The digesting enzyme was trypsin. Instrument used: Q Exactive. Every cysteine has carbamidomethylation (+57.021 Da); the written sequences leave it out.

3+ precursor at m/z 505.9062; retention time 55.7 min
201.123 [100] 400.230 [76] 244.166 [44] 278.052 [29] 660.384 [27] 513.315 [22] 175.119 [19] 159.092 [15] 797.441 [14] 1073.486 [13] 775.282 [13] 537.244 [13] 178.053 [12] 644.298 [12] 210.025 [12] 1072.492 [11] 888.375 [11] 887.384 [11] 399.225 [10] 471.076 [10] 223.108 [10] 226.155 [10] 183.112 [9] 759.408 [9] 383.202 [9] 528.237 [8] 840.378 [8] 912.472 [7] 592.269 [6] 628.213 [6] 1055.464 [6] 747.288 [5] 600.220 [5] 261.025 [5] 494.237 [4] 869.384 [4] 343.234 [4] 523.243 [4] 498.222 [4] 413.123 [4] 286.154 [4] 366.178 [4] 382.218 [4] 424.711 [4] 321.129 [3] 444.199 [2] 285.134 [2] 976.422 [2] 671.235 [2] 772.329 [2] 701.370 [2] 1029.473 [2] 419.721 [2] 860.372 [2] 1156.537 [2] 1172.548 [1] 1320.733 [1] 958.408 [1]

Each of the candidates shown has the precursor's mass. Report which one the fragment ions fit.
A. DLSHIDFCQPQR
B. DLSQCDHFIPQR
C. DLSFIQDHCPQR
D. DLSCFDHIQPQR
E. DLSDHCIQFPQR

Result: B, DLSQCDHFIPQR.

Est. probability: 0.99
Fragment annotation: 175.119 y1 +R; 400.230 y3 +PQ; 513.315 y4 +I; 660.384 y5 +F; 797.441 y6 +H; 399.225 y6++; 912.472 y7 +D; 1072.492 y8 +C; 644.298 y10++ +SQ; 286.154 y2-NH3; 382.218 y3-H2O; 383.202 y3-NH3; 1055.464 y8-NH3; 528.237 y8-NH3++; 592.269 y9-NH3++; 201.123 a2; 285.134 HF internal; 413.123 CDH internal; 1073.486 y8 isotope